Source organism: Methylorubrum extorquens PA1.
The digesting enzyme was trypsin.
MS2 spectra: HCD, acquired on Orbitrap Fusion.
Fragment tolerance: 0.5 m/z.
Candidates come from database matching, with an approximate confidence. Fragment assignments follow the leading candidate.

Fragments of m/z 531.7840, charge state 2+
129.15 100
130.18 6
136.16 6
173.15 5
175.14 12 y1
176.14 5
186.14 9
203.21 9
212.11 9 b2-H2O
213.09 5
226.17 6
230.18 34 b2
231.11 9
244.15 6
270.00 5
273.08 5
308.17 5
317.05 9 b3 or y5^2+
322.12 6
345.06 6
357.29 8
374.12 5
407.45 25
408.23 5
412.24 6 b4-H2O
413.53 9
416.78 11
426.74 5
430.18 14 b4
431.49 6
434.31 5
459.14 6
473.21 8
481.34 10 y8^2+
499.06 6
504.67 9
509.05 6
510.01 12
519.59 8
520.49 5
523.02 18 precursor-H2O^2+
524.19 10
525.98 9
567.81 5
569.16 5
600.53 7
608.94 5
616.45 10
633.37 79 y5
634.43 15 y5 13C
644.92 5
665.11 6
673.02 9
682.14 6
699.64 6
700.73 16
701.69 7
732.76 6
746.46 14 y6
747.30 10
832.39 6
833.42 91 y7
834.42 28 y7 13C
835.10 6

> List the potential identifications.
  TKSLPETMR (0.99)

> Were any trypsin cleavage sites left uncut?
1: after K2.

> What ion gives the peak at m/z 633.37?
At m/z 633.37 the ion is y5, which denotes the last 5 residues (PETMR), charge 1+.

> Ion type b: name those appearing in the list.
b2 and b4.